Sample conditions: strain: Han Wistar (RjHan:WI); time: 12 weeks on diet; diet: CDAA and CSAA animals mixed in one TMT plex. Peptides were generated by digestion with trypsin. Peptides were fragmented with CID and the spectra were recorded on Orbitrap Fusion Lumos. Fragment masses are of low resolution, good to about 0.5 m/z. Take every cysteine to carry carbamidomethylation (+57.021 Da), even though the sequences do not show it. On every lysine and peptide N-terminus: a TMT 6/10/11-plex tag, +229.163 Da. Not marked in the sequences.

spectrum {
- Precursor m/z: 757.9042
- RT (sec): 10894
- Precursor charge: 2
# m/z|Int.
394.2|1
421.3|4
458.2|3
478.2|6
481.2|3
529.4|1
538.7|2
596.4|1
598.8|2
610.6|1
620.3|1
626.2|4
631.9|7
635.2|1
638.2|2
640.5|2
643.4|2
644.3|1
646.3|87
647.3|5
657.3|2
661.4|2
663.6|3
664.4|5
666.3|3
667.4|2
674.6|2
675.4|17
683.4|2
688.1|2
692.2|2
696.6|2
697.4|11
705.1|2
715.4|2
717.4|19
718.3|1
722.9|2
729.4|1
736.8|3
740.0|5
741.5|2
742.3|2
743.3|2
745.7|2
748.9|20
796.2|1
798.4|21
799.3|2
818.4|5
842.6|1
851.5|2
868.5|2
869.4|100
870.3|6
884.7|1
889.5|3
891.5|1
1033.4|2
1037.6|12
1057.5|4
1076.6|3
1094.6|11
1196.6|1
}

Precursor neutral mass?
Neutral mass = 2 × (m/z − 1.00728) = 1513.794 Da.

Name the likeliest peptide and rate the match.
#1 DLPAATAPAGPASF, near certain, 99%

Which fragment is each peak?
  869.4 b7
  646.3 y7
  798.4 b6
  748.9 p-H2O++
  717.4 y8
  1037.6 b9
  697.4 b5
  1094.6 b10
  870.3 b7 13C
  478.2 y5
  818.4 y9
  647.3 y7 13C
  1057.5 y12
  421.3 y4
  626.2 b4
  889.5 y10
  458.2 b2
  1076.6 b10-H2O
  851.5 b7-H2O
  799.3 b6 13C
  718.3 y8 13C

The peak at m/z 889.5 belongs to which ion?
m/z 889.5 is identified as y10, representing the last 10 residues (ATAPAGPASF), charge 1+.